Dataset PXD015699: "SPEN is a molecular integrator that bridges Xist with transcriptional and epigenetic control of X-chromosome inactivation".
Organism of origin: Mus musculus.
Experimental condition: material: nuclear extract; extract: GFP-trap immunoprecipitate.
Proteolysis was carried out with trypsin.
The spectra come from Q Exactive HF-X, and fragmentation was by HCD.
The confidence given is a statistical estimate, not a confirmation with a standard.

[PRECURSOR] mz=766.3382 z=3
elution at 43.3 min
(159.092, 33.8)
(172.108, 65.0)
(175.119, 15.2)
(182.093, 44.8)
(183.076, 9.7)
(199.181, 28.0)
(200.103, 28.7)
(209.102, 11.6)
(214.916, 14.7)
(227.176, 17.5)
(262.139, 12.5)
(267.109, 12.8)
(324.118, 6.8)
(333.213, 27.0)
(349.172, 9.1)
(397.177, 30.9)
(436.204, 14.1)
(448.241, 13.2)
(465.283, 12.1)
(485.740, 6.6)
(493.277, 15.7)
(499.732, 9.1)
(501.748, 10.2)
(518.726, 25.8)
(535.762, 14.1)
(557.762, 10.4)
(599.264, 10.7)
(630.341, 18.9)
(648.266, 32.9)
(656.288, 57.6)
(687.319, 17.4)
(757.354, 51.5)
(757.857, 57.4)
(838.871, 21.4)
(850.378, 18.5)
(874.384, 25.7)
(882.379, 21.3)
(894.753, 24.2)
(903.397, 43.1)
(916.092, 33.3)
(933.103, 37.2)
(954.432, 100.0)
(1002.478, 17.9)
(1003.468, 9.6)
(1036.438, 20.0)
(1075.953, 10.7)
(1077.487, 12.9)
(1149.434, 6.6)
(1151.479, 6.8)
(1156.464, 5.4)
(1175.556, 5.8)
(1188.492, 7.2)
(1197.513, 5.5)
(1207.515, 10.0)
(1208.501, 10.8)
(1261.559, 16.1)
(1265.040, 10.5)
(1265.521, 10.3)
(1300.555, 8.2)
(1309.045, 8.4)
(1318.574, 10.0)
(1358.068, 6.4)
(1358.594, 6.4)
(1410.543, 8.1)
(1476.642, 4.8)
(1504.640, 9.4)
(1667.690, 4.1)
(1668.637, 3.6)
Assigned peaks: y2 +DK = 262.139; y3 +S = 349.172; y4 +S = 436.204; y5 +Y = 599.264; y6 +G = 656.288; y7(2+) +H = 397.177; y9 +GW = 1036.438; y9(2+) = 518.726; y10 +D = 1151.479; y11 +G = 1208.501; y12(2+) +S = 648.266; y13 +D = 1410.543; y15 +AW = 1667.690; b2 +LL = 227.176; b4 +EH = 493.277; b5 +H = 630.341; b8 +AWD = 1002.478; b8(2+) = 501.748; b11 +SGD = 1261.559; b12 +G = 1318.574; b13 +W = 1504.640; b19(2+) = 1075.953; b12-H2O = 1300.555; a2 = 199.181; a4 = 465.283; imm W = 159.092
Potential peptides: {"LLEHHAWDSGDGWHGYSSDK": "near certain"}
PTMs: none; Molecular formula: C102H137N29O33; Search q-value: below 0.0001; Protein: Scaffold attachment factor B2 (Safb2, Q80YR5); Position in protein: 851-870; Residues the ladder does not order: E3-H4, A6-W7